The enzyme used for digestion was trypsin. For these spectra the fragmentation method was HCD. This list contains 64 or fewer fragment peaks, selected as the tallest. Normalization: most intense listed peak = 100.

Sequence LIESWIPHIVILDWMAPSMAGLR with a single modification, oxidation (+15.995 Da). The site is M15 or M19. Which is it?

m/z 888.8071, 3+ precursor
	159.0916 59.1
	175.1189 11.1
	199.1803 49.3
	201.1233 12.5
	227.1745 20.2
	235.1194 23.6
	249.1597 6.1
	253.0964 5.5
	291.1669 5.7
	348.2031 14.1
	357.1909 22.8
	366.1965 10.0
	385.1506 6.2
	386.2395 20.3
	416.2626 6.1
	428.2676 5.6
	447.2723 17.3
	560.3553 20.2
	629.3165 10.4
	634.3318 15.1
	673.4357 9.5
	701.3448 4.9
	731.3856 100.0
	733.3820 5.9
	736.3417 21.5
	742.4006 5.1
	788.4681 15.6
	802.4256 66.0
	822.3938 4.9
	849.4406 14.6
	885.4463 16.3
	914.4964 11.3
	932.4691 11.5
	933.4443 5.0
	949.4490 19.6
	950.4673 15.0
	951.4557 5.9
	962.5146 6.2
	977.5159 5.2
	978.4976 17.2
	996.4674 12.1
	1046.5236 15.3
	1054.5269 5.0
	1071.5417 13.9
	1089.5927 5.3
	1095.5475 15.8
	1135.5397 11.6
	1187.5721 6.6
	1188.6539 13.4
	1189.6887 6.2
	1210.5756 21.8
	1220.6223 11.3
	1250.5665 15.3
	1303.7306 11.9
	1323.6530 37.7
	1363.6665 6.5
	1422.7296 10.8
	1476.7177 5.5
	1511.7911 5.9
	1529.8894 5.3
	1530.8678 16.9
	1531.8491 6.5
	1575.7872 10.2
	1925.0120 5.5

Result: site M15, LIESWIPHIVILDWM[Oxidation]APSMAGLR. y6 at 634.3318, y7 at 731.3856 and y8 at 802.4256 can be matched with the modification on M15, but not with it on M19.

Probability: 0.99
Matched peaks:
- W immonium, 159.0916
- y1, 175.1189
- a2, 199.1803
- b2, 227.1745
- internal-PH, 235.1194
- internal-IPH, 348.2031
- y7-H2O^2, 357.1909
- y7^2, 366.1965
- y4, 416.2626
- internal-PHIV, 447.2723
- internal-PHIVI, 560.3553
- y6, 634.3318
- internal-PHIVIL, 673.4357
- y7, 731.3856
- b6, 742.4006
- y8, 802.4256
- y9, 949.4490
- y10-CH4SO, 1071.5417
- b9, 1089.5927
- y10, 1135.5397
- b10, 1188.6539
- y11, 1250.5665
- y12, 1363.6665
- y13, 1476.7177
- y14-CH4SO, 1511.7911
- b13, 1529.8894
- y14, 1575.7872